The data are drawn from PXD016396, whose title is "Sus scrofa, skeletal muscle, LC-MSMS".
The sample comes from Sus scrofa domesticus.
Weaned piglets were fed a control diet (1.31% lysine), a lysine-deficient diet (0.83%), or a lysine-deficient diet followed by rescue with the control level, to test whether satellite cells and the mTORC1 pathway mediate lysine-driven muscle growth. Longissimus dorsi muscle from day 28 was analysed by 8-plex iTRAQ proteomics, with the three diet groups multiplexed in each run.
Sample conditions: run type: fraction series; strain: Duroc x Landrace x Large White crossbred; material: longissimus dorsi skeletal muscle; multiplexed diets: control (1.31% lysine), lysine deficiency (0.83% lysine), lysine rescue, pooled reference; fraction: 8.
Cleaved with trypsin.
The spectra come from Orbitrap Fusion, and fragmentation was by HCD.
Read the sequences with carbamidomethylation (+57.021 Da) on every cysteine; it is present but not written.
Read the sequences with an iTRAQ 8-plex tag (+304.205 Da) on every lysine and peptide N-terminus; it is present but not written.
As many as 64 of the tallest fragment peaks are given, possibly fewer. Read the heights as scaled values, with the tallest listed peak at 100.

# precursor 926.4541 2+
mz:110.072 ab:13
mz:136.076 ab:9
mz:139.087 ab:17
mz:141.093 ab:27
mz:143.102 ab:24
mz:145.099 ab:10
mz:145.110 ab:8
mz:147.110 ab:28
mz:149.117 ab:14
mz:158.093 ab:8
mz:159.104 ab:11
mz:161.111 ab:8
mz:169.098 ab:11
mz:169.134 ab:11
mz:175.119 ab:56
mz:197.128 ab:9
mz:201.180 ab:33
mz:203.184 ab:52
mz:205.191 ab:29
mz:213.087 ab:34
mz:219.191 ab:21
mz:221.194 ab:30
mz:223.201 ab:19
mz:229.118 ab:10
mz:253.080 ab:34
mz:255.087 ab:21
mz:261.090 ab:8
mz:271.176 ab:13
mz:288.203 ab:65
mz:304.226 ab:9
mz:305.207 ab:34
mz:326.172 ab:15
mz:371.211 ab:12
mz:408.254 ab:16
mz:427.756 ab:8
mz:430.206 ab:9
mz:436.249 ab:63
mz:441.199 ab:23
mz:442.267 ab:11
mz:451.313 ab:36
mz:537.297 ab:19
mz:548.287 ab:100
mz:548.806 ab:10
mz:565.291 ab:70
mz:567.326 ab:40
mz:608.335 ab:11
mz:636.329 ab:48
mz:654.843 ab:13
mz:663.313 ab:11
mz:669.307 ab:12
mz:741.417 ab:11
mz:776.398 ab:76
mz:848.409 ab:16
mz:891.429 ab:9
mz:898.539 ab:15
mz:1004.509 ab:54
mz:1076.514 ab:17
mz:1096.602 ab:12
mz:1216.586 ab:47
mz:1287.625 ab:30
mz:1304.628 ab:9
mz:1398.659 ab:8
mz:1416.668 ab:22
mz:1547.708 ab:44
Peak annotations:
158.093,y1-NH3
169.098,internal-AP
175.119,y1
213.087,internal-PD
229.118,internal-DL
261.090,internal-ME
271.176,y2-NH3
288.203,y2
326.172,internal-PDL
408.254,a1
436.249,b1
441.199,internal-PDLD
537.297,a2
548.287,y4
565.291,b2
608.335,a3
636.329,b3
663.313,y5
669.307,internal-PDLDLD
776.398,y6
848.409,b5
891.429,y7
1004.509,y8
1076.514,b7
1216.586,y10
1287.625,y11
1304.628,b9
1398.659,y12-H2O
1416.668,y12
Matches:
1. MEAPDLDLDMELR | almost certain, 99%
Modified residues: only the fixed ones
Calculated monoisotopic mass: 1850.9061 Da
Mass error: -6.7 ppm
Share of listed intensity explained: 56%
Cleavages seen: 10 of 12
Observed mass: 1850.894 Da